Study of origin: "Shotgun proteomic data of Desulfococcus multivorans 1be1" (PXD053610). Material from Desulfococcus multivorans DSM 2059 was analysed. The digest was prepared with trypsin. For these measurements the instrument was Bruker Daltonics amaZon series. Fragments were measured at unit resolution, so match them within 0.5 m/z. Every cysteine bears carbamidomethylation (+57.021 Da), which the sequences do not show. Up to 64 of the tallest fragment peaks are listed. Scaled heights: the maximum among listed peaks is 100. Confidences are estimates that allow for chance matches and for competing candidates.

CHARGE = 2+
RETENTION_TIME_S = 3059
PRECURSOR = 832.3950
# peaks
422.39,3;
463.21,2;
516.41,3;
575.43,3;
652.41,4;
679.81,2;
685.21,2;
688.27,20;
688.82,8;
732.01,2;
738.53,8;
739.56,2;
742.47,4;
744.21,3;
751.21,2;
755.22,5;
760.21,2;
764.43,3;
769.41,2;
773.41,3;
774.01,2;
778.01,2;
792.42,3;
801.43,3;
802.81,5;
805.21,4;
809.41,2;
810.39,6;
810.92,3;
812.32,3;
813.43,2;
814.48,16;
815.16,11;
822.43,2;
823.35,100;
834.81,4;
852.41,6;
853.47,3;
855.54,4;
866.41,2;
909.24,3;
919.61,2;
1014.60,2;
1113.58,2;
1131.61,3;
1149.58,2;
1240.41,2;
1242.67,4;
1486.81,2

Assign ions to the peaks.
- 422.39: y3
- 755.22: y6
- 852.41: y7
- 1149.58: y9
- 575.43: y9(2+)
- 688.27: y11(2+)
- 738.53: y12(2+)
- 652.41: b6
- 812.32: b7
- 909.24: b8
- 1113.58: b10
- 1242.67: b11
- 1131.61: y9-H2O
- 823.35: precursor-H2O(2+)
- 813.43: b7 M+1
- 853.47: y7 M+1

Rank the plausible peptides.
{"TSTPQHCPGFEQFK": "99%"}

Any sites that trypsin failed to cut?
No site was missed.

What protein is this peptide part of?
Uncharacterized protein (dsmv_0395, S7TQP3), residues 2 to 15.